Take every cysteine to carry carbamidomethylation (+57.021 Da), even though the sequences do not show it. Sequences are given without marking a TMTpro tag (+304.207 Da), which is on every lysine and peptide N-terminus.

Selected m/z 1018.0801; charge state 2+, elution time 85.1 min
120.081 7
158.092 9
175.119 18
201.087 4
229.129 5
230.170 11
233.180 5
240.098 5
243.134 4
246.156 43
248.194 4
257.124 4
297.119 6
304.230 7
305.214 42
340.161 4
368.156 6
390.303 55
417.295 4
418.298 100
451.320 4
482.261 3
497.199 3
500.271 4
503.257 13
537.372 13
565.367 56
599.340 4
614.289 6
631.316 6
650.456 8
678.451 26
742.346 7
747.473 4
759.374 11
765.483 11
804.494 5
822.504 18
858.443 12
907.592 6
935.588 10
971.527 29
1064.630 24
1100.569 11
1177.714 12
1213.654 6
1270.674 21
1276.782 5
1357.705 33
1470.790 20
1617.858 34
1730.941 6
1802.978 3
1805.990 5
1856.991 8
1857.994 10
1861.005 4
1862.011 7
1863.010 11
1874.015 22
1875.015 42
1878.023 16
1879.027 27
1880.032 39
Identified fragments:
ion	m/z
y1	175.119
y2	246.156
y5	503.257
y6	631.316
y7	759.374
y8	858.443
y9	971.527
y10	1100.569
y11	1213.654
y12	1270.674
y13	1357.705
y14	1470.790
y15	1617.858
b1	418.298
b2	565.367
b3	678.451
b4	765.483
b5	822.504
b6	935.588
b7	1064.630
b8	1177.714
b9	1276.782
y1-NH3	158.092
y2-NH3	229.129
y6-NH3	614.289
y7-NH3	742.346
b4-H2O	747.473
b5-H2O	804.494
a1	390.303
a2	537.372
a3	650.456
a6	907.592
int AE	201.087
int LE	243.134
int QQ	257.124
F immonium	120.081
intact tag	305.214
Candidate: LFLSGLELVQQGAEAR
Reliability: very high
Alternative assignments: none close
Modifications: only the fixed ones | Bond coverage: 13 of 15 | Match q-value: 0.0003 | Observed mass: 2034.146 Da

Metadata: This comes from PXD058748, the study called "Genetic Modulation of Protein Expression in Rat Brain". Sample: Rattus norvegicus. Conditions of this sample: material: whole brain. Proteolytic enzyme: trypsin. Mass spectrometer Orbitrap Fusion, fragmentation HCD.